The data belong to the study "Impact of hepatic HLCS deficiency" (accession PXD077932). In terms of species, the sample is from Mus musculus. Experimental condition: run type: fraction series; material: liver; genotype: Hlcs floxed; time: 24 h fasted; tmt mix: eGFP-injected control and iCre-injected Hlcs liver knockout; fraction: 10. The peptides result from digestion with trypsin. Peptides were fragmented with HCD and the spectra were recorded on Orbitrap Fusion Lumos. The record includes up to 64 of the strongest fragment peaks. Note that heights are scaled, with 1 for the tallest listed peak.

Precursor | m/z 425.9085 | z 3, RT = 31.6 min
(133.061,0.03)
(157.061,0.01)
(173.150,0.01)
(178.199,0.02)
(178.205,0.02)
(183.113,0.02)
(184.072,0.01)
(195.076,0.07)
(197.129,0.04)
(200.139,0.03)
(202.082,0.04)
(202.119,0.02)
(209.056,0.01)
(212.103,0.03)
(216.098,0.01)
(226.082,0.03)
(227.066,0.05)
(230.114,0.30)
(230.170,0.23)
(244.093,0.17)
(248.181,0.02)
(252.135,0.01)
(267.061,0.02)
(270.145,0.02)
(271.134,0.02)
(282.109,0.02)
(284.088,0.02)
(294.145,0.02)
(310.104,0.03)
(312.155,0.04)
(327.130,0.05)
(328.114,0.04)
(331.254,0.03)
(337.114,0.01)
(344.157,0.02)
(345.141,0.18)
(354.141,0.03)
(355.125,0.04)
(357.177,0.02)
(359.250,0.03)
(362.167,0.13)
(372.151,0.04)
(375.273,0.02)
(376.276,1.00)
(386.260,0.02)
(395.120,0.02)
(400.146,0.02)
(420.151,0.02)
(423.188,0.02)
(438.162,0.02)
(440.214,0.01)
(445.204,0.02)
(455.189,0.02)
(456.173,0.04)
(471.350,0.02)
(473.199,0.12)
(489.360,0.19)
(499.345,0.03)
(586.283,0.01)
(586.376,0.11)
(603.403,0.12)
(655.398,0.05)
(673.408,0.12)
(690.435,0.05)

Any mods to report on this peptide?
Yes. Modification(s): a TMT 6/10/11-plex tag on K9.

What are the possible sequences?
TQDQISNIK(tmt) (0.99)

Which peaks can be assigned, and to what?
376.276	y1
489.360	y2
603.403	y3
690.435	y4
230.114	b2
345.141	b3
473.199	b4
586.283	b5
359.250	y1-17
471.350	y2-18
586.376	y3-17
673.408	y4-17
212.103	b2-18
327.130	b3-18
328.114	b3-17
455.189	b4-18
456.173	b4-17
202.119	a2
445.204	a4
184.072	int SN-18
202.082	int SN
216.098	int QD-28
244.093	int QD
357.177	int DQI
372.151	int QDQ
230.170	tag ion